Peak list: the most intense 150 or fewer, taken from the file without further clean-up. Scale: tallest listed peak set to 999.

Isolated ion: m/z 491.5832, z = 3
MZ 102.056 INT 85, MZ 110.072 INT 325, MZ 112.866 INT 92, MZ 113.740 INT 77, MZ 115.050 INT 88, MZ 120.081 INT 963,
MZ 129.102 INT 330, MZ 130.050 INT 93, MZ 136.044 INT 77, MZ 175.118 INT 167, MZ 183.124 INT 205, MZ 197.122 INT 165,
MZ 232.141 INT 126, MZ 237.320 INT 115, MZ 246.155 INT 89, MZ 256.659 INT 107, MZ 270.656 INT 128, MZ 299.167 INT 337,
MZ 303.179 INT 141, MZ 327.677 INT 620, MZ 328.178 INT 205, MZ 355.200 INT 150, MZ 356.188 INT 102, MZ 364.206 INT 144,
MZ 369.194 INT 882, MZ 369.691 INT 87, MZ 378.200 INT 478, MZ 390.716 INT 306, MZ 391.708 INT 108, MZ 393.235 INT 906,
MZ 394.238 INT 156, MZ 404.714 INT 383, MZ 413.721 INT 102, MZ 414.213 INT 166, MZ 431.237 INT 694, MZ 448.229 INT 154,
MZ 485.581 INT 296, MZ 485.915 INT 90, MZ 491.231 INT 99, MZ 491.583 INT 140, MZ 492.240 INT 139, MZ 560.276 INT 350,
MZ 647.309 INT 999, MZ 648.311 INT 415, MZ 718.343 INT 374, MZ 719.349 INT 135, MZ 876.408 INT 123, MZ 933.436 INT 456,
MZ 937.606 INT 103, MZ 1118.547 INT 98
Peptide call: RVHFGGTASEQAGR
ID confidence: 99%
Other possibilities: n/a
Formula: C61H97N23O20
Monoisotopic mass: 1471.7280 Da
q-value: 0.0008
From protein: N-acetylneuraminate synthase (Pden_3556, A1B7Y2)
Location: 276-289
Taxon: Paracoccus denitrificans
Precursor neutral mass: 1471.728 Da
Peptide ends: one end was not made by the enzyme
Residues whose order the peaks leave open: R1-H3
Fragment assignments: y1 = 175.118; y2 = 232.141; y3 = 303.179; y4 = 431.237; y5 = 560.276; y6 = 647.309; y7 = 718.343; y9 = 876.408; y10 = 933.436; b3 = 393.235; b3++ = 197.122; b4++ = 270.656; b5++ = 299.167; b6++ = 327.677; b7++ = 378.200; b8++ = 413.721; y4-NH3 = 414.213; b2-NH3++ = 120.081; b7-H2O++ = 369.194; b8-H2O++ = 404.714; b9-H2O++ = 448.229; prec-H2O+++ = 485.581; prec+++ = 491.583; int(GG) = 115.050; E immonium = 102.056; H immonium = 110.072; b6++ 13C = 328.178; b3 13C = 394.238; prec-H2O+++ 13C = 485.915; y6 13C = 648.311; y7 13C = 719.349

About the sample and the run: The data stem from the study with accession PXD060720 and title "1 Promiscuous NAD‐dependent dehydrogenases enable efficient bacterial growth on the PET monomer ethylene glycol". The specimen is from Paracoccus denitrificans SD1. Experimental condition: material: cells. The digesting enzyme was trypsin. Peptides were fragmented with HCD and the spectra were recorded on Orbitrap Exploris 480.